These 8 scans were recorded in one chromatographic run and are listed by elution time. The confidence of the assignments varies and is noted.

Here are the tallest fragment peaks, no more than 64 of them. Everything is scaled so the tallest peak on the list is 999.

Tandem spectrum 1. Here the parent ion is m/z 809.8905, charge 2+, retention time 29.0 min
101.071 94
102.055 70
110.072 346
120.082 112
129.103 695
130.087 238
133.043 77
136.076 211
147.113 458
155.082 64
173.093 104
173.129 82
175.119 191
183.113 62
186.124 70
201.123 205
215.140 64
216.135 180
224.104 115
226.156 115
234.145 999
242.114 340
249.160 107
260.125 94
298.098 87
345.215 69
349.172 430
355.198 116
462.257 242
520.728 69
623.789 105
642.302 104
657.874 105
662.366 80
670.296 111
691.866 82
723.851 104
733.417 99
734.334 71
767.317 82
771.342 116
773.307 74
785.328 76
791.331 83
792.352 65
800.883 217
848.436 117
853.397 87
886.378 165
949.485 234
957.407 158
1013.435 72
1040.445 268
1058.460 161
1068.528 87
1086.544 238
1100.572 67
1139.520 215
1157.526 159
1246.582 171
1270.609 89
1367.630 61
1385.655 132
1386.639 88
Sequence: ATSLC(cam)HTDATVIDSK (prob. 0.99)
Identified fragments: 147.11: y1; 234.15: y2; 349.17: y3; 462.26: y4; 662.37: y6; 733.42: y7; 848.44: y8; 949.49: y9; 1086.54: y10; 1246.58: y11; 623.79: y11^2; 723.85: y13^2; 173.09: b2; 260.13: b3; 670.30: b6; 771.34: b7; 886.38: b8; 957.41: b9; 1058.46: b10; 1157.53: b11; 1270.61: b12; 1385.66: b13; 129.10: y1-H2O; 130.09: y1-NH3; 216.14: y2-H2O; 1068.53: y10-H2O; 155.08: b2-H2O; 242.11: b3-H2O; 355.20: b4-H2O; 1040.45: b10-H2O; 520.73: b10-H2O^2; 1139.52: b11-H2O; 1367.63: b13-H2O; 642.30: a6; 800.88: prec-H2O^2; 173.13: internal SL-CO; 183.11: internal SL-H2O; 201.12: internal SL; 298.10: internal C(cam)H; 110.07: immonium H; 133.04: immonium C(cam)

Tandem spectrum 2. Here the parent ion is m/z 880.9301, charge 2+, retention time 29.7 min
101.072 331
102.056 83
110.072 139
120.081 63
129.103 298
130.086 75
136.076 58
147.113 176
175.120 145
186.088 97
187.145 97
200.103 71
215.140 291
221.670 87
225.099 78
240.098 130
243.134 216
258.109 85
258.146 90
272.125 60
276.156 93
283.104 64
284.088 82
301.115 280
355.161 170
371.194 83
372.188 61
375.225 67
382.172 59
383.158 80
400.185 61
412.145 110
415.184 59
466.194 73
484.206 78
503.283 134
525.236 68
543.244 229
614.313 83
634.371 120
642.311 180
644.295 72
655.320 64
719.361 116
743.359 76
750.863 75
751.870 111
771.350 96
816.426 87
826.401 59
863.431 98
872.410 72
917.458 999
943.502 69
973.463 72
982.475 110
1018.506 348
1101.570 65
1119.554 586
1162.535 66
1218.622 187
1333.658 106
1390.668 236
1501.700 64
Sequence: LEQGDVTTPTSEQVEK (prob. 0.99)
Identified fragments: 147.11: y1; 276.16: y2; 375.23: y3; 503.28: y4; 719.36: y6; 917.46: y8; 1018.51: y9; 1119.55: y10; 1218.62: y11; 1333.66: y12; 1390.67: y13; 243.13: b2; 371.19: b3; 543.24: b5; 642.31: b6; 743.36: b7; 129.10: y1-H2O; 130.09: y1-NH3; 258.15: y2-H2O; 614.31: y5-H2O; 1501.70: y14-NH3; 750.86: y14-H2O^2; 525.24: b5-H2O; 826.40: b8-H2O; 215.14: a2; 186.09: internal QG; 240.10: internal EQ-H2O; 258.11: internal EQ; 272.13: internal GDV; 301.12: internal QGD; 400.19: internal QGDV; 415.18: internal PTSE; 101.07: immonium Q; 102.06: immonium E

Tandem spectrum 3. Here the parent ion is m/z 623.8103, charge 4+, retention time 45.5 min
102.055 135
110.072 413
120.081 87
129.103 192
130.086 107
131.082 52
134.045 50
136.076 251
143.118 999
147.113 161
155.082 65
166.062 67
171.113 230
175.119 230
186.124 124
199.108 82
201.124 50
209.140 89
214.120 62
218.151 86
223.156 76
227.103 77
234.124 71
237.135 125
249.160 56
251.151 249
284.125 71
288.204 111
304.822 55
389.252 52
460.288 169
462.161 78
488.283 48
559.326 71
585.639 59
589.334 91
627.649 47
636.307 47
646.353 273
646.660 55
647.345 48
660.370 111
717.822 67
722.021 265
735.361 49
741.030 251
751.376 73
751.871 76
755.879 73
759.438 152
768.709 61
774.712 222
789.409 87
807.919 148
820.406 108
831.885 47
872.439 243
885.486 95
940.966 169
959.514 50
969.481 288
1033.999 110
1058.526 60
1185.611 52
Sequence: GITGPEGHELC(cam)RPEAVEAEATLR (prob. 0.99)
Identified fragments: 175.12: y1; 288.20: y2; 389.25: y3; 460.29: y4; 589.33: y5; 660.37: y6; 789.41: y7; 959.51: y9; 1185.61: y11; 751.38: y13^2; 807.92: y14^2; 872.44: y15^2; 940.97: y16^2; 627.65: y16^3; 969.48: y17^2; 646.66: y17^3; 1034.00: y18^2; 722.02: y19^3; 741.03: y20^3; 774.71: y21^3; 171.11: b2; 186.12: y3-H2O^2; 143.12: a2; 155.08: internal GP; 199.11: internal PE-CO; 227.10: internal PE; 284.13: internal GPE; 102.06: immonium E; 110.07: immonium H; 751.87: y13^2 iso1

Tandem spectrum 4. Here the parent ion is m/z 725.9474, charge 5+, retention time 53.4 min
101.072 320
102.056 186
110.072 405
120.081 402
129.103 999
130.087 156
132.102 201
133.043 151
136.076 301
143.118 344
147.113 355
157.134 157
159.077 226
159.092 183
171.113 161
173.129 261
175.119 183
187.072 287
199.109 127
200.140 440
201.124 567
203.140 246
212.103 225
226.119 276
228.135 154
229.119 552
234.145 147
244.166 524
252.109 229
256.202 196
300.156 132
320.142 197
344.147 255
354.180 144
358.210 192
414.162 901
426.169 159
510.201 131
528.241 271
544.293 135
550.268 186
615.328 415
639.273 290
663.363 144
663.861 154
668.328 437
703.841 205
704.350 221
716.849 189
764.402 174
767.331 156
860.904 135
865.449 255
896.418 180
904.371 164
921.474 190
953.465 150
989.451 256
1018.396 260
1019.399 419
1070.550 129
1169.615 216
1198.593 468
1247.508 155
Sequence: PNSDPQQPTFSLTAHLHQAHSQDVNC(cam)VAWNPK picked at isotope +1 (prob. 0.75); else PNSDPQQPTFSLTAHLHQAHSQDVN(deam)C(cam)VAWNPK (prob. 0.10)
Identified fragments (top candidate): 147.11: y1; 244.17: y2; 358.21: y3; 544.29: y4; 615.33: y5; 953.47: y25^3; 212.10: b2; 414.16: b4; 639.27: b6; 767.33: b7; 129.10: y1-H2O; 130.09: y1-NH3; 354.18: internal PQQ; 101.07: immonium Q; 110.07: immonium H; 120.08: immonium F; 133.04: immonium C(cam); 159.09: immonium W

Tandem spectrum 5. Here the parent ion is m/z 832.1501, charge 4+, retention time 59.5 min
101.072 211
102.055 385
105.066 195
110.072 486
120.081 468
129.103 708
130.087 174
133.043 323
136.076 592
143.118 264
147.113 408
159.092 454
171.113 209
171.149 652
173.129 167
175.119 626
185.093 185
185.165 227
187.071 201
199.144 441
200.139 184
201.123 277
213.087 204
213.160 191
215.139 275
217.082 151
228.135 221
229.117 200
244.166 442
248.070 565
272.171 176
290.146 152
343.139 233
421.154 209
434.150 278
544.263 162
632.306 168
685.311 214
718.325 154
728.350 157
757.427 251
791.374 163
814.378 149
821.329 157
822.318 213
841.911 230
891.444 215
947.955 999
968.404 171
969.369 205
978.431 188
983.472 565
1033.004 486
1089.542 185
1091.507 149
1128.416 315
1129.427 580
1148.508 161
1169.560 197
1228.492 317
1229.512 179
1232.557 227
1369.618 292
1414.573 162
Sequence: VVETDPSPYC(cam)IVAPDTVIHC(cam)EGEPIKRED (prob. 0.90)
Identified fragments: 757.43: y6; 1232.56: y10; 1369.62: y11; 685.31: y11^2; 791.37: y13^2; 841.91: y14^2; 947.96: y16^2; 632.31: y16^3; 983.47: y17^2; 1033.00: y18^2; 1089.54: y19^2; 1169.56: y20^2; 199.14: b2; 544.26: b5; 728.35: b7; 1148.51: b10; 171.15: a2; 421.15: internal PYC(cam); 718.33: internal PSPYC(cam)I; 102.06: immonium E; 110.07: immonium H; 133.04: immonium C(cam); 136.08: immonium Y

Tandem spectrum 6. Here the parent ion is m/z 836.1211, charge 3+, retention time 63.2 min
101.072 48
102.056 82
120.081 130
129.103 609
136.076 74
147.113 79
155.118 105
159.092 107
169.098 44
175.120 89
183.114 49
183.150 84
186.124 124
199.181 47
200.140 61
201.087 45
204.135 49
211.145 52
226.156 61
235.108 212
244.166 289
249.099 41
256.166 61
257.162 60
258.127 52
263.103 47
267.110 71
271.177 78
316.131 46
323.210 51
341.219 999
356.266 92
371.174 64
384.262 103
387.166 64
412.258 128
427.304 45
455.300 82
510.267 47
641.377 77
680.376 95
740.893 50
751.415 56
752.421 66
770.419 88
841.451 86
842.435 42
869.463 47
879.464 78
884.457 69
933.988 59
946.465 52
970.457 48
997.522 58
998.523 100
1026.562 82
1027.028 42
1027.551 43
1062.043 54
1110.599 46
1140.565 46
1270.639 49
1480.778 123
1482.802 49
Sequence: KAAIAWEAGKPLC(cam)IEEVEVAPPK (prob. 0.99)
Identified fragments: 147.11: y1; 244.17: y2; 341.22: y3; 412.26: y4; 256.17: y5^2; 997.52: y9; 1110.60: y10; 1270.64: y11; 1480.78: y13; 740.89: y13^2; 1062.04: y19^2; 200.14: b2; 271.18: b3; 384.26: b4; 455.30: b5; 641.38: b6; 770.42: b7; 841.45: b8; 1026.56: b10; 884.46: b16^2; 933.99: b17^2; 998.52: b18^2; 129.10: y1-H2O; 226.16: y2-H2O; 323.21: y3-H2O; 183.11: b2-NH3; 752.42: b7-H2O; 356.27: a4; 427.30: a5; 169.10: internal AP; 183.15: internal PL-CO; 186.12: internal GK; 201.09: internal EA; 211.15: internal PL; 257.16: internal AGK; 258.13: internal AW; 316.13: internal WE; 371.17: internal PLC(cam); 387.17: internal AWE; 102.06: immonium E; 159.09: immonium W

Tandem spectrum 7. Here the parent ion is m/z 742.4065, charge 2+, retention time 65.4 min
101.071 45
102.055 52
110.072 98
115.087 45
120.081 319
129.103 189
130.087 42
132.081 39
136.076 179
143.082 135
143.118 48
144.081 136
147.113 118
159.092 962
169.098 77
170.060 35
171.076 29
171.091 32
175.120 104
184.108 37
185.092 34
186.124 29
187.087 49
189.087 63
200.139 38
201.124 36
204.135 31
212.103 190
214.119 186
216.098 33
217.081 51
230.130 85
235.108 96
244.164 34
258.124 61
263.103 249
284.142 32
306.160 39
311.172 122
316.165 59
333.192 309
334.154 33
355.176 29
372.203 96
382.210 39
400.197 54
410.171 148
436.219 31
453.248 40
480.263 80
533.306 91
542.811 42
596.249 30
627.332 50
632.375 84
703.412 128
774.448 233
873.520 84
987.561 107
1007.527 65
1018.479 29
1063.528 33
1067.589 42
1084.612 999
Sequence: AAAWPNVAAVSITGR (prob. 0.99)
Identified fragments: 175.12: y1; 333.19: y3; 533.31: y5; 632.38: y6; 703.41: y7; 774.45: y8; 873.52: y9; 987.56: y10; 1084.61: y11; 542.81: y11^2; 143.08: b2; 214.12: b3; 400.20: b4; 316.17: y3-NH3; 1067.59: y11-NH3; 627.33: y12-NH3^2; 115.09: a2; 186.12: a3; 372.20: a4; 184.11: internal PN-CO; 201.12: internal SI; 212.10: internal PN; 230.13: internal AW-CO; 258.12: internal AW; 284.14: internal WP; 311.17: internal PNV; 355.18: internal AWP; 382.21: internal PNVA; 453.25: internal PNVAA; 159.09: immonium W

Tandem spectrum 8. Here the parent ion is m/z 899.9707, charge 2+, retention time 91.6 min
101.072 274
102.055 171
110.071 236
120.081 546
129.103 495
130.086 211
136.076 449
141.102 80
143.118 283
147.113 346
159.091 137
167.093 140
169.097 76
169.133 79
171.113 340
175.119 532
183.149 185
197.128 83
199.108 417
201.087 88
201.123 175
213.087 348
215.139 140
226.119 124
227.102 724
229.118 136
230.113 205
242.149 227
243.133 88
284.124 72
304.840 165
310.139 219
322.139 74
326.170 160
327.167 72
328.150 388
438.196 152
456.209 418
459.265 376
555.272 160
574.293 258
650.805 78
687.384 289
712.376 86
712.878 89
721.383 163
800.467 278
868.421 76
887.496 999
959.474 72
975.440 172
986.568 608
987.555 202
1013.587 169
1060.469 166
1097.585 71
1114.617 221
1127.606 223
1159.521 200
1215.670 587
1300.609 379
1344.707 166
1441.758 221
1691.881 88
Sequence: (pyro)-QFVPETQVSLLDNGLR (prob. 0.99)
Identified fragments: 175.12: y1; 459.27: y4; 574.29: y5; 687.38: y6; 800.47: y7; 887.50: y8; 986.57: y9; 1114.62: y10; 1215.67: y11; 1344.71: y12; 1441.76: y13; 721.38: y13^2; 1097.59: y10-NH3; 712.38: y13-H2O^2; 712.88: y13-NH3^2; 438.20: b4-NH3; 310.14: internal PET-H2O; 326.17: internal VPE; 328.15: internal PET; 456.21: internal PETQ; 101.07: immonium Q; 102.06: immonium E; 120.08: immonium F

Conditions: Sample from Homo sapiens. Sample conditions: material: liver tissue; method: LC-MS/MS, Q Exactive HF. For these spectra the fragmentation method was HCD.